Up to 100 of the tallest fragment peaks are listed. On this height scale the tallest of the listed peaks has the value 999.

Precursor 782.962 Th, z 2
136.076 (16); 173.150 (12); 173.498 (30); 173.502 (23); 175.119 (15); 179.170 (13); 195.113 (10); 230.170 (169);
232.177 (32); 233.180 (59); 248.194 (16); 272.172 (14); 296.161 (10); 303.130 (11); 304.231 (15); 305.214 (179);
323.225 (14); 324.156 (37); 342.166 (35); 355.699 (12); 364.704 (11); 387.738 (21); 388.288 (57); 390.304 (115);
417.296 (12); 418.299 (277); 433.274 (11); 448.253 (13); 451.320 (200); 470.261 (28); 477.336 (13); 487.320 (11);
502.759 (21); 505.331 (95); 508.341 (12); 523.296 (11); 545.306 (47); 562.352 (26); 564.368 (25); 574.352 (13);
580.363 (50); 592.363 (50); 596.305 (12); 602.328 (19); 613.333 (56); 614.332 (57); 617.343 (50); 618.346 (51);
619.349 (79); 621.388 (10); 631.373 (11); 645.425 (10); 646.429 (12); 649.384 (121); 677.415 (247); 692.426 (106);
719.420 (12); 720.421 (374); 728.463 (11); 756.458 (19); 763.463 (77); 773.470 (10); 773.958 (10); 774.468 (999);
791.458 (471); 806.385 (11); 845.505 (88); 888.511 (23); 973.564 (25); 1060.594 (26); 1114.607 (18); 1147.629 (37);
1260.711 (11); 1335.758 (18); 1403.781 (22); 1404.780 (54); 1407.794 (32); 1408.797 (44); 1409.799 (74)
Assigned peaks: y1 at 451.320; y2 at 580.363; y3 at 677.415; y4 at 774.468; y5 at 845.505; y7 at 973.564; y8 at 1060.594; y9 at 1147.629; b1 at 418.299; b2 at 505.331; b3 at 592.363; b4 at 649.384; b5 at 720.421; b6 at 791.458; b7 at 888.511; b9 at 1114.607; y2-H2O at 562.352; y4-H2O at 756.458; b2-H2O at 487.320; b3-H2O at 574.352; b4-H2O at 631.373; a1 at 390.304; a2 at 477.336; a3 at 564.368; a4 at 621.388; a5 at 692.426; a6 at 763.463; p-H2O(2+) at 773.958; internal-PP at 195.113; internal-SSGA at 303.130; internal-PPE at 324.156; tag ion at 305.214
Candidates, best first:
1. [TMTpro]-LSSGAAPPEK[TMTpro]	0.99
Modified residues: a TMTpro tag on the N-terminus and a TMTpro tag on K10
Molecular formula: C57[13C]14H119N13[15N]4O21
Monoisotopic mass: 1563.9118 Da
Bonds covered: 9 of 9
From protein: Synapse-associated protein 1 (Syap1, A6K2N4)
Taxon: Rattus norvegicus
Residues the ladder does not order: none

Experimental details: Sample source (organism): Rattus norvegicus. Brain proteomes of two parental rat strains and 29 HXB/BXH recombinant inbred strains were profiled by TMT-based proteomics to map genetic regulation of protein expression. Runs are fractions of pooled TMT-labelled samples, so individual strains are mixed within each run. Sample details: material: whole brain. The sample was digested using trypsin. Instrument: Orbitrap Fusion (fragmentation by HCD).